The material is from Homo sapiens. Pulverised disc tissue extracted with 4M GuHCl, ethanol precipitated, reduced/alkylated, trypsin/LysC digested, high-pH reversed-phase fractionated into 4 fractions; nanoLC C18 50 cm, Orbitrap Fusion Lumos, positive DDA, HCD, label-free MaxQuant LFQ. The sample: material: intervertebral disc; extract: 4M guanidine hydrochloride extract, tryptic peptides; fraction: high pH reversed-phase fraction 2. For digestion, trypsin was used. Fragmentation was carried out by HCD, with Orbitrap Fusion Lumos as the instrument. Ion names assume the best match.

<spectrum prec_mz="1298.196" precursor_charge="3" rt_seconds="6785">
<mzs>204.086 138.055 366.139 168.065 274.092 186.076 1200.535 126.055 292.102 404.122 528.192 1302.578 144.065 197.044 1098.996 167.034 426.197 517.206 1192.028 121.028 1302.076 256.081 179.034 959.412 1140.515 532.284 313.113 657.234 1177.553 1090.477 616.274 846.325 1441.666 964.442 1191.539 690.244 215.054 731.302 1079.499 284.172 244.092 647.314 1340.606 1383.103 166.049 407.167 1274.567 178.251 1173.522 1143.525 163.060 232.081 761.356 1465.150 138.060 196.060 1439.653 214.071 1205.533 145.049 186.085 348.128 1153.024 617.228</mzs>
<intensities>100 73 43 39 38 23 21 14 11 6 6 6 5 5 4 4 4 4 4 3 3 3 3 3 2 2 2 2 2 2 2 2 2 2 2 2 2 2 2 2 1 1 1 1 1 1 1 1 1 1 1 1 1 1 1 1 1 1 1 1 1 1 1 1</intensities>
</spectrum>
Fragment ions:
284.172 → y2 +HK
532.284 → y4 +TF
647.314 → y5 +D
761.356 → y6 +N
244.092 → b2 +DQ
404.122 → b3 +C[Carbamidomethyl]
517.206 → b4 +I
616.274 → b5 +V
731.302 → b6 +D
846.325 → b7 +D
959.412 → b8 +I
138.055 → ox HexNAc fragment
144.065 → ox HexNAc fragment
168.065 → ox HexNAc-2H2O
186.076 → ox HexNAc-H2O
204.086 → ox HexNAc
366.139 → ox HexHexNAc
528.192 → ox Hex2HexNAc
1098.996 → Y0^2
1200.535 → Y1^2
1302.076 → Y2^2
1383.103 → Y3^2
1302.578 → Y2^2 iso1
Shortlist: {"DQC[Carbamidomethyl]IVDDITYNVNDTFHK carrying about 1696 Da of N-glycan of unsettled composition": 0.90}
Measured neutral mass: 3891.566 Da